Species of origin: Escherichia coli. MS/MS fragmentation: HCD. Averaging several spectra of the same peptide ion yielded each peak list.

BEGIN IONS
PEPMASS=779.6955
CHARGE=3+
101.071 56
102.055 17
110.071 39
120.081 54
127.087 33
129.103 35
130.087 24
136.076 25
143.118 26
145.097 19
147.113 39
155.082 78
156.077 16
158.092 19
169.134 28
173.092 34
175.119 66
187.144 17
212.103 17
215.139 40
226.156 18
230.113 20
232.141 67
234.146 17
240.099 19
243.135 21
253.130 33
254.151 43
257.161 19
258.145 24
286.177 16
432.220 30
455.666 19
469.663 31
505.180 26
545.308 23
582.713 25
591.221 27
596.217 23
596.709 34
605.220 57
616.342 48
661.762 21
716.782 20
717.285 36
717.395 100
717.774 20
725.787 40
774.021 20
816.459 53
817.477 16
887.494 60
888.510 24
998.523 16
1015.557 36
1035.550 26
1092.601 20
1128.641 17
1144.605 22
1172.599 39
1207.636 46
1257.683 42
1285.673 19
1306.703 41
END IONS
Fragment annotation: y1 = 175.119 | y2 = 232.141 | y4 = 432.220 | y5 = 545.308 | y6 = 616.342 | y7 = 717.395 | y8 = 816.459 | y9 = 887.494 | y10 = 1015.557 | y11 = 1128.641 | y12 = 1257.683 | y1-NH3 = 158.092 | y10-NH3 = 998.523 | b2-H2O = 240.099 | a1 = 101.071 | a2 = 230.113 | p-NH3^3+ = 774.021 | int. TAI = 286.177 | immonium E = 102.055 | y8 M+1 = 817.477 | y9 M+1 = 888.510
Best candidate: QEQQEQEAAELQAVTAIAEGR + a potassium ion in place of a proton (+37.956 Da) (site open) (99%)
Taxon: Escherichia coli